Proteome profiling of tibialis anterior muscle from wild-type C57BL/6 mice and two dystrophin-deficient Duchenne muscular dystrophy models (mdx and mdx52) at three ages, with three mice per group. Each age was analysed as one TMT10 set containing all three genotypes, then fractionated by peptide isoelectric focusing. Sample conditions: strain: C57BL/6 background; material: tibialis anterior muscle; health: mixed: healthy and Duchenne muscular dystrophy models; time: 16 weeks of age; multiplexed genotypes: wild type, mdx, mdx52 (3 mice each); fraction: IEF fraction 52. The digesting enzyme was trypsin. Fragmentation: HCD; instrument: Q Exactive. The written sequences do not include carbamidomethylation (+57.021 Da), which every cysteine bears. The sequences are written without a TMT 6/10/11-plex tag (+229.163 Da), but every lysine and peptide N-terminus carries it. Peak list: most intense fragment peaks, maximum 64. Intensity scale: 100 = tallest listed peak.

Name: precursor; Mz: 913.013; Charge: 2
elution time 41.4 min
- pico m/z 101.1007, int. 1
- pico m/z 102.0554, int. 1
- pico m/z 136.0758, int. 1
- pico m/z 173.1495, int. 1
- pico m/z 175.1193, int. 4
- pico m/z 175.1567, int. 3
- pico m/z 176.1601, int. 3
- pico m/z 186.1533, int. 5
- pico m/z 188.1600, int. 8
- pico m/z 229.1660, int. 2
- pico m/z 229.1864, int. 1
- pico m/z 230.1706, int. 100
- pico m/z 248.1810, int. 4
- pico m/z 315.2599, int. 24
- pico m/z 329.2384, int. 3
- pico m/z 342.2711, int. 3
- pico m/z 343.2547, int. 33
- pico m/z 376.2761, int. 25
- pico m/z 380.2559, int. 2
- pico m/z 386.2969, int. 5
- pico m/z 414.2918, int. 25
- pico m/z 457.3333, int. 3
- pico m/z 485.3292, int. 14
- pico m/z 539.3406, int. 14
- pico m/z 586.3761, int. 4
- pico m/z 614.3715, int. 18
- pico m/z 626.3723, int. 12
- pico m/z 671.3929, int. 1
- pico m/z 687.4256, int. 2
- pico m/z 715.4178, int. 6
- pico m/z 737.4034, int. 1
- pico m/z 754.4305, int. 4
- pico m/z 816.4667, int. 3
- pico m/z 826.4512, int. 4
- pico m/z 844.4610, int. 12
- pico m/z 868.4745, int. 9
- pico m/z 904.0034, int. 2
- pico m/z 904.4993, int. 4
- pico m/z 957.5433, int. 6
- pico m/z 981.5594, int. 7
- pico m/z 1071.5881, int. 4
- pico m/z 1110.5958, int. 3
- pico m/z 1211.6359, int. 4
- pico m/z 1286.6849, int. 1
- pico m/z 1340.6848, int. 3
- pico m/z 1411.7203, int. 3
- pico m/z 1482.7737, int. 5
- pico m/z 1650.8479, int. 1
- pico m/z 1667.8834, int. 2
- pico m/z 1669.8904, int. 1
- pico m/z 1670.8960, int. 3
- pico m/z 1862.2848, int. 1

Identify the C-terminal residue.
K = lysine.

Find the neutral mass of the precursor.
Taking the proton mass 1.00728 off the m/z and then multiplying by 2 gives 1824.011 Da.

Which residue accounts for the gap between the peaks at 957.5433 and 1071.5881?
The gap amounts to 114.0448; the matching residue is asparagine (N) at residue mass 114.0429.

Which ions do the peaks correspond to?
102.0554 immonium E | 136.0758 immonium Y | 230.1706 whole tag | 315.2599 a(1) | 343.2547 b(1) | 376.2761 y(1) | 386.2969 a(2) | 414.2918 b(2) | 457.3333 a(3) | 485.3292 b(3) | 539.3406 y(2) | 586.3761 a(4) | 614.3715 b(4) | 626.3723 y(3) | 687.4256 a(5) | 715.4178 b(5) | 737.4034 y(4)-17 | 754.4305 y(4) | 816.4667 a(6) | 826.4512 b(6)-18 | 844.4610 b(6) | 868.4745 y(5) | 904.0034 prec-18^2 | 904.4993 prec-17^2 | 957.5433 b(7) | 981.5594 y(6) | 1071.5881 b(8) | 1110.5958 y(7) | 1211.6359 y(8) | 1286.6849 b(10) | 1340.6848 y(9) | 1411.7203 y(10) | 1482.7737 y(11)

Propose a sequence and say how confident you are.
IAAETELNQSYK [high, 99%]

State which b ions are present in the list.
b1, b2, b3, b4, b5, b6, b7, b8 and b10.

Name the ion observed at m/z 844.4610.
You are looking at b(6) at m/z 844.4610, which corresponds to the first 6 residues (IAAETE), charge 1+.

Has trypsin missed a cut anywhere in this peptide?
There are none.